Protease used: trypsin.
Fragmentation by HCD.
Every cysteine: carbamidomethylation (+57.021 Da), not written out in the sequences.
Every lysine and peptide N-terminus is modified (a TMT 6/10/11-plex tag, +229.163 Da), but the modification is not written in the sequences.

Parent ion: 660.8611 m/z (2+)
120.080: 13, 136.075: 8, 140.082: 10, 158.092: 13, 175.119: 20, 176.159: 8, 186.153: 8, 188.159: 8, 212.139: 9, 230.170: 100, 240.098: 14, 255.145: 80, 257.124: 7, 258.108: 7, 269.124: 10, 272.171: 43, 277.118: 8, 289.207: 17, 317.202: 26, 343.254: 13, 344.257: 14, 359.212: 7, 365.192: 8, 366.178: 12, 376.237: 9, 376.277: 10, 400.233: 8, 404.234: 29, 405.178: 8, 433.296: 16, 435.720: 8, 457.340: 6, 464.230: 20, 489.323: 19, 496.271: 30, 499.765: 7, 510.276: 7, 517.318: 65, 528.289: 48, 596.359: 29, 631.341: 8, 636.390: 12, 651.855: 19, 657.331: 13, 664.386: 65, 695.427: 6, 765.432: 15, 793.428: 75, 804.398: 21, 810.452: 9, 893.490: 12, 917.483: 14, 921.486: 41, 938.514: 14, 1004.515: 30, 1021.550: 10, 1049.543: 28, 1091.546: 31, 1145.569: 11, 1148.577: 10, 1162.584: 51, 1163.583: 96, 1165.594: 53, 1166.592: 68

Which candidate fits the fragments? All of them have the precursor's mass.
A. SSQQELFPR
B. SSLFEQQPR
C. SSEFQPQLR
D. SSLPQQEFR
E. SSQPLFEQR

The answer is B. Per candidate, the matched b and y ions number 7 for A, 15 for B, 5 for C, 7 for D and 5 for E.

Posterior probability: 99%
Annotation: immonium F 120.080, y1-17 158.092, y1 175.119, cleaved tag 230.170, EQ-18 internal 240.098, y2-17 255.145, QQ internal 257.124, EQ internal 258.108, y2 272.171, FE internal 277.118, a1 289.207, b1 317.202, a2 376.237, y3 400.233, b2 404.234, FEQ internal 405.178, a3 489.323, y4-18 510.276, b3 517.318, y4 528.289, a4 636.390, precursor-18^2 651.855, y5 657.331, b4 664.386, a5 765.432, b5 793.428, y6 804.398, a6 893.490, y7 917.483, b6 921.486, y8 1004.515, a7 1021.550, b7 1049.543